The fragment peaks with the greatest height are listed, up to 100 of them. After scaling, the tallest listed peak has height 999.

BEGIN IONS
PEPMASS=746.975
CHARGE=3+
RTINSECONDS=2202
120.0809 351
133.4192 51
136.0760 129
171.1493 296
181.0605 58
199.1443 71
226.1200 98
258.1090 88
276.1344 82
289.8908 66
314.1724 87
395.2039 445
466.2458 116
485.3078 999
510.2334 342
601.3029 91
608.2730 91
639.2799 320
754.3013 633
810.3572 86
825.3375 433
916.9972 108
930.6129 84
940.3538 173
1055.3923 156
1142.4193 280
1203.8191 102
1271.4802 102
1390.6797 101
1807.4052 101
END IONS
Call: VVDYSQFQESDDADEDYGR as its M+1 isotope [90%]
Share of listed intensity explained: 65%
Backbone bonds with an ion: 11 of 18
Protein: Nuclear ubiquitous casein and cyclin-dependent kinase substrate 1 (NUCKS1, Q9H1E3)
Organism: Homo sapiens
Observed mass: 2237.903 Da (M+1 peak)
Order taken from the database: Y4-Q8, Y17-R19
Ions assigned: 395.2039 [y3+] | 510.2334 [y4+] | 639.2799 [y5+] | 754.3013 [y6+] | 825.3375 [y7+] | 940.3538 [y8+] | 1055.3923 [y9+] | 1142.4193 [y10+] | 1271.4802 [y11+] | 199.1443 [b2+] | 314.1724 [b3+] | 171.1493 [a2+] | 258.1090 [int QE] | 276.1344 [int QF] | 120.0809 [imm F] | 136.0760 [imm Y]

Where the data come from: Species of origin: Homo sapiens. The proteins were cleaved with trypsin. Peptides were fragmented with HCD.